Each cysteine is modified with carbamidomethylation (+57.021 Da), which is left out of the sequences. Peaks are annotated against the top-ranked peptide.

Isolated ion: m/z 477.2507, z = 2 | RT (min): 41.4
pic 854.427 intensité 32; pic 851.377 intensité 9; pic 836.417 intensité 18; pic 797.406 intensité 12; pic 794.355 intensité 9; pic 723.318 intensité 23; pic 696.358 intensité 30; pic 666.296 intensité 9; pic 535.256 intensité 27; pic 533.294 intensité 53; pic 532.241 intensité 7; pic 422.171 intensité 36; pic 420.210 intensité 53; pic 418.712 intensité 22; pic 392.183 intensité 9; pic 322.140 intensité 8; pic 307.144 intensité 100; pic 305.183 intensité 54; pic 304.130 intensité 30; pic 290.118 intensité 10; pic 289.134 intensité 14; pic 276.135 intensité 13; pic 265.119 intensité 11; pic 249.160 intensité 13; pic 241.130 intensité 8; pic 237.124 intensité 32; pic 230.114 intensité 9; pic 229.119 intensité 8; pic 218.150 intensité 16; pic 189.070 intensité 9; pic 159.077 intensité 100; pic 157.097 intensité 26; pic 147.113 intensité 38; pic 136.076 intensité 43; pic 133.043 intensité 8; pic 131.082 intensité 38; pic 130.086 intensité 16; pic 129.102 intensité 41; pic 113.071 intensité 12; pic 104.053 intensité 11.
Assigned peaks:
| m/z | ion |
|---|---|
| 147.113 | y_1 |
| 218.150 | y_2 |
| 305.183 | y_3 |
| 420.210 | y_4 |
| 533.294 | y_5 |
| 696.358 | y_6 |
| 797.406 | y_7 |
| 854.427 | y_8 |
| 157.097 | b_2 |
| 130.086 | y_1-NH3 |
| 836.417 | y_8-H2O |
| 418.712 | y_8-H2O²⁺ |
| 129.102 | a_2 |
| 229.119 | ID internal |
| 237.124 | TY-CO internal |
| 265.119 | TY internal |
| 304.130 | GTY-H2O internal |
| 322.140 | GTY internal |
| 392.183 | YID internal |
| 136.076 | imm. Y |
Peptide call: VGTYIDSAK
How sure: 99%
Molecular formula: C42H68N10O15
Theoretical neutral mass: 952.4866 Da
Precursor mass error: +0.3 ppm
Bonds covered: 8 of 8
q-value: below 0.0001
Protein: Outer membrane autotransporter barrel domain protein (HMPREF0397_1639, D5REK4)
Taxon: Fusobacterium nucleatum
Neutral mass: 952.487 Da
Probably mixed in: TGAGMLDCK [z=2] - b_2 159.077, b_3 230.114, y_2 307.144, y_3 422.171, y_4 535.256, y_5 666.296, y_6 723.318, y_7 794.355, y_8 851.377

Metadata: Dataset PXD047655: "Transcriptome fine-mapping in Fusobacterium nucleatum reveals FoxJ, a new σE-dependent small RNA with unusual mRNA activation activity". The sample under study is from Fusobacterium nucleatum subsp. nucleatum ATCC 23726. Experimental condition: strain: ATCC 23726; material: cells; genome: NZ_CP028109.1. The proteins were cleaved with trypsin. Which instrument and fragmentation? Orbitrap Fusion and HCD.